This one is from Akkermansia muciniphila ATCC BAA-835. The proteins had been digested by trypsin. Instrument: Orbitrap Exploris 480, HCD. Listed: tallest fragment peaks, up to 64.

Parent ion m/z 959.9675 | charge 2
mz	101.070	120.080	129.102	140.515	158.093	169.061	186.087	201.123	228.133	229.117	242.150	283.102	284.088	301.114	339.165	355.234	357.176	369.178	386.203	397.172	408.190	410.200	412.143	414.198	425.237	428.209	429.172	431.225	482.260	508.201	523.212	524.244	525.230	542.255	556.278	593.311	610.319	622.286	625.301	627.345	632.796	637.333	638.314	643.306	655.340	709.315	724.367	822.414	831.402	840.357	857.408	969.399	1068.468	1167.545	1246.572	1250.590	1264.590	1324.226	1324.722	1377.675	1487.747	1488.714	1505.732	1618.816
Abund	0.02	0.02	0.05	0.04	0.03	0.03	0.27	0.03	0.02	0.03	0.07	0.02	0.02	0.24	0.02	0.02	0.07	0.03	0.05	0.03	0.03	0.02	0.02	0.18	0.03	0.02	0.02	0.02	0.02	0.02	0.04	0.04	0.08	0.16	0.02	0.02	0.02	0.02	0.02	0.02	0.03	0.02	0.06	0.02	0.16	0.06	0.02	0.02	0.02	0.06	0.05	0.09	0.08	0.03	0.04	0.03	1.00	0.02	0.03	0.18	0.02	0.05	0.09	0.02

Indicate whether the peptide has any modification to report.
No reportable modification.

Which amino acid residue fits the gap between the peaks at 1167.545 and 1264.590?
Measured gap 97.045 versus residue mass 97.053: a match to proline (P).

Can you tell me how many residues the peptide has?
Its length is 18 residues.

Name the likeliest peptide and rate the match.
NADIQLPVVEMSVDSACK
ID confidence: 0.99

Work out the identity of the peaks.
101.070 is imm Q, 129.102 is y1-H2O, 158.093 is a2, 169.061 is b2-NH3, 186.087 is b2, 201.123 is internal DI-CO, 229.117 is internal DI, 242.150 is internal IQ, 283.102 is b3-H2O, 284.088 is b3-NH3, 301.114 is b3, 355.234 is internal IQL, 357.176 is internal DIQ, 386.203 is a4, 397.172 is b4-NH3, 408.190 is y4, 414.198 is b4, 425.237 is internal PVVE, 524.244 is b5-H2O, 525.230 is b5-NH3, 542.255 is b5, 556.278 is internal PVVEM, 622.286 is y6, 627.345 is a6, 632.796 is y12(2+), 637.333 is b6-H2O, 638.314 is b6-NH3, 643.306 is internal PVVEMS, 655.340 is b6, 709.315 is y7, 840.357 is y8, 969.399 is y9, 1068.468 is y10, 1167.545 is y11, 1246.572 is y12-H2O, 1264.590 is y12, 1377.675 is y13, 1488.714 is y14-NH3, 1505.732 is y14, 1618.816 is y15

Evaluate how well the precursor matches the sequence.
The mass error is +1.5 ppm, as the calculated m/z is 959.9661.

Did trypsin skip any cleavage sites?
None.

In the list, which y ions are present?
y4, y6, y7, y8, y9, y10, y11, y12, y13, y14 and y15.